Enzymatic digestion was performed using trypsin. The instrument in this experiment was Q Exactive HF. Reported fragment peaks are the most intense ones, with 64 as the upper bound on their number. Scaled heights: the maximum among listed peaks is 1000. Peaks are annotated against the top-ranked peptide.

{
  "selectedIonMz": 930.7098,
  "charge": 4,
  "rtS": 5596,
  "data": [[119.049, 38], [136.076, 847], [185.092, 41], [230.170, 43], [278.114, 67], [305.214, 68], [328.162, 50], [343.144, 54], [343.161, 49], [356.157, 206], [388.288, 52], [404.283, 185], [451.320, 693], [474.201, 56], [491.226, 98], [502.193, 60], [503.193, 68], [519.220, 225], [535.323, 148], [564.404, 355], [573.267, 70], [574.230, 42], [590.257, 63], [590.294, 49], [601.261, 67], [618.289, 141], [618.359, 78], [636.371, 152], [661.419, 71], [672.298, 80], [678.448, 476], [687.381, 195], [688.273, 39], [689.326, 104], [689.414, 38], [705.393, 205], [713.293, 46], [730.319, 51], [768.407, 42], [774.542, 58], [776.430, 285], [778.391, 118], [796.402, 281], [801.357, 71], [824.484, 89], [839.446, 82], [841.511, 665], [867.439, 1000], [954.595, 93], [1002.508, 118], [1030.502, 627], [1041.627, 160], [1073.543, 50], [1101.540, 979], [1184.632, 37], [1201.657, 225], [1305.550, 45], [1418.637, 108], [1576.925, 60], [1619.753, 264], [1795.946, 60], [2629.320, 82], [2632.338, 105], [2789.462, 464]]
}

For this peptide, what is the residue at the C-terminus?
K, that is, lysine.

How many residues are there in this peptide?
The peptide is 28 residues long.

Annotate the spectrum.
451.320 y1; 564.404 y2; 678.448 y3; 841.511 y4; 954.595 y5; 1041.627 y6; 1201.657 y7; 404.283 b1; 535.323 b2; 636.371 b3; 796.402 b4; 867.439 b5; 1030.502 b6; 1101.540 b7; 1619.753 b12; 661.419 y3-NH3; 824.484 y4-NH3; 1184.632 y7-NH3; 618.359 b3-H2O; 778.391 b4-H2O; 768.407 a4; 839.446 a5; 1002.508 a6; 1073.543 a7; 185.092 int PS; 278.114 int NY; 343.161 int LDN; 356.157 int PSGN; 503.193 int DNIC(cam); 519.220 int PSGNY; 618.289 int PSGNYV; 136.076 imm Y; 305.214 intact tag

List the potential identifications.
* (tmtpro)-VMTC(cam)AYAPSGNYVAC(cam)GGLDNIC(cam)SIYNLK(tmtpro) (0.99)